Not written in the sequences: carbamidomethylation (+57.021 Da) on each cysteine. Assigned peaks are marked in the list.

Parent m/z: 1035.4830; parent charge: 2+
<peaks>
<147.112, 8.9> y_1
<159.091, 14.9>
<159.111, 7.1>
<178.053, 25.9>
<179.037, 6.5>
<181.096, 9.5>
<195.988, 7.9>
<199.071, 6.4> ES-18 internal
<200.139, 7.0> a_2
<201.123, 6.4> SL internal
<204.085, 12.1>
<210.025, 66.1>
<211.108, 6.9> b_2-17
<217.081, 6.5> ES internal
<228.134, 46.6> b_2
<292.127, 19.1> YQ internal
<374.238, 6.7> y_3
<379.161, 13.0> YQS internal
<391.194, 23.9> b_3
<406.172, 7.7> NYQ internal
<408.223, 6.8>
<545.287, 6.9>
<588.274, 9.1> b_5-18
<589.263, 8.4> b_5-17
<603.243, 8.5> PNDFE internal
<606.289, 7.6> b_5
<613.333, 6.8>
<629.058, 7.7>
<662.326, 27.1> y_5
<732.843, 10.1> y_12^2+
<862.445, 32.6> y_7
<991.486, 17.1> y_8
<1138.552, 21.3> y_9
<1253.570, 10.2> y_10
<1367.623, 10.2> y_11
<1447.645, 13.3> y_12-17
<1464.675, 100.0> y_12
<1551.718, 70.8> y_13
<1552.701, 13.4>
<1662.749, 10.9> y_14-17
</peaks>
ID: LNYQSPNDFESLCQNLK [confident]
Calculated mass: 2068.9524 Da
Precursor error: -0.5 ppm
Matched intensity: 73%
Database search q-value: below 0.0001
Observed mass: 2068.951 Da

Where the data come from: Taxon: Arabidopsis thaliana. Anti-myc or anti-GFP magnetic bead IP from flower extracts, formaldehyde crosslinking in some; trypsin digestion; nanoLC-MS/MS on Q Exactive+ or TripleTOF 5600; spectral count quantification. enzyme=trypsin.